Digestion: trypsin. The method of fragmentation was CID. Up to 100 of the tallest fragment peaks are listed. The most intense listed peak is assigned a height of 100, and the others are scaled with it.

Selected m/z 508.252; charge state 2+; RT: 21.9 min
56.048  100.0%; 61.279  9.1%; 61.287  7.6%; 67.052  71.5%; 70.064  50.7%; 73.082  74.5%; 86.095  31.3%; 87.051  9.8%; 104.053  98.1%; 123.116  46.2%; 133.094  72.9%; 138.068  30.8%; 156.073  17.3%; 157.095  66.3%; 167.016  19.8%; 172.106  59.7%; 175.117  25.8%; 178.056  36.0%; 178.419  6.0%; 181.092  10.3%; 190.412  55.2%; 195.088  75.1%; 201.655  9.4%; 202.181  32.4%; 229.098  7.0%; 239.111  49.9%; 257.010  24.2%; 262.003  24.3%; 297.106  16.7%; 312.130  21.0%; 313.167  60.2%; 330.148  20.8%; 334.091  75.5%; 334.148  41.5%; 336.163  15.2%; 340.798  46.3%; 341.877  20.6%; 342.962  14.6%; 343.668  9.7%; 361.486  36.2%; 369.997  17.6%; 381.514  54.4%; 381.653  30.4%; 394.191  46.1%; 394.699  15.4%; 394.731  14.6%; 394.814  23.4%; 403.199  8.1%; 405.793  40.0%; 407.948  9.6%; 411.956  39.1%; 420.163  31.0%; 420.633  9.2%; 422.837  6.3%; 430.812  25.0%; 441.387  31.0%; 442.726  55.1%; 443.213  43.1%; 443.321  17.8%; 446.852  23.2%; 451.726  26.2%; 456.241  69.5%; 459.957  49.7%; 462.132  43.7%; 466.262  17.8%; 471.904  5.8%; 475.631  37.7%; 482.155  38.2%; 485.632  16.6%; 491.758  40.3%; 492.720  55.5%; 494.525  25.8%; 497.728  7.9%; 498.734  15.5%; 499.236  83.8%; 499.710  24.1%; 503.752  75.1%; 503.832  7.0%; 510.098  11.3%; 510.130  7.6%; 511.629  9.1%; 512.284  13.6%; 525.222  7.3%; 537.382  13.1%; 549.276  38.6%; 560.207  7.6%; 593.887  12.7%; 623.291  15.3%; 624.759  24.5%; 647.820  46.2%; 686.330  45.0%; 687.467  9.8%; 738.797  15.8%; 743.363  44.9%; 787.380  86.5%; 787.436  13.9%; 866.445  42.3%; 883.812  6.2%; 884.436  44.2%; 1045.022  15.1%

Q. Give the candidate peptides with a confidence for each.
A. MPTHGVSMR
Confidence: very likely, 90%
Also possible: nothing close

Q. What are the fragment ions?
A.
M immonium 104.053
y7 787.380
prec-H2O(2+) 499.236
y8(2+) 442.726
P immonium 70.064
y7(2+) 394.191
y6 686.330
y8 884.436
y8-H2O 866.445
y5 549.276
y1 175.117
b3-H2O 312.130
b3 330.148
b6 623.291
int PTH 336.163
y6(2+) 343.668
b2 229.098